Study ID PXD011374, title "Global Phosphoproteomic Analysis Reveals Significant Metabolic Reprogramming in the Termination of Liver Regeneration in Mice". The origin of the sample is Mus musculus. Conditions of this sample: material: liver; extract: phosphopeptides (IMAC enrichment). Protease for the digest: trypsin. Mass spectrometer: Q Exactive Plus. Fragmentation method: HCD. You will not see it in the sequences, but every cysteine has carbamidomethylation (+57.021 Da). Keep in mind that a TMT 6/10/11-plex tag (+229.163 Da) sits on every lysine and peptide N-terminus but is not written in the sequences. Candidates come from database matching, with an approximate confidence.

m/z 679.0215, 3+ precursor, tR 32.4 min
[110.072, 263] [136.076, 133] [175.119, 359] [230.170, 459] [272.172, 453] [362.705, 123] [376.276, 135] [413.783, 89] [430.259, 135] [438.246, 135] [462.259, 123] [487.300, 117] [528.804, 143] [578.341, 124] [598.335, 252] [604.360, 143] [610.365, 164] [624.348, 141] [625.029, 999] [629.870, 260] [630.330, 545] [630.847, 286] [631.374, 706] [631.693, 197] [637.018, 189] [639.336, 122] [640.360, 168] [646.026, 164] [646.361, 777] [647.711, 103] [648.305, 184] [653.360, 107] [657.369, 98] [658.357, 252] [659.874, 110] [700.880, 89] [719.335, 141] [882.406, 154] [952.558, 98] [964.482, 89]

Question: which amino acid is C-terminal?
Arginine (R)

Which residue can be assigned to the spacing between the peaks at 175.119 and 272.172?
Observed difference: 97.053. Matching residue: proline (P). Residue mass: 97.053.

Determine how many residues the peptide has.
It has 14 residues.

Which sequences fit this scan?
1. AKPAM[Oxidation]PQDSVPS[Phospho]PR, 98%

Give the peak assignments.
{"y1": 175.119, "intact tag": 230.170, "y2": 272.172, "b4^2+": 413.783, "y4-98": 438.246, "b5^2+": 487.300, "y6-98": 624.348, "p-98^3+": 646.361, "b8^2+": 657.369, "b9^2+": 700.880, "y9-98": 964.482}

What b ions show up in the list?
b4, b5, b8 and b9.

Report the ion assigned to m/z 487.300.
m/z 487.300 represents b5^2+, namely the first 5 residues (AKPAM), charge 2+.

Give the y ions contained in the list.
y1 and y2.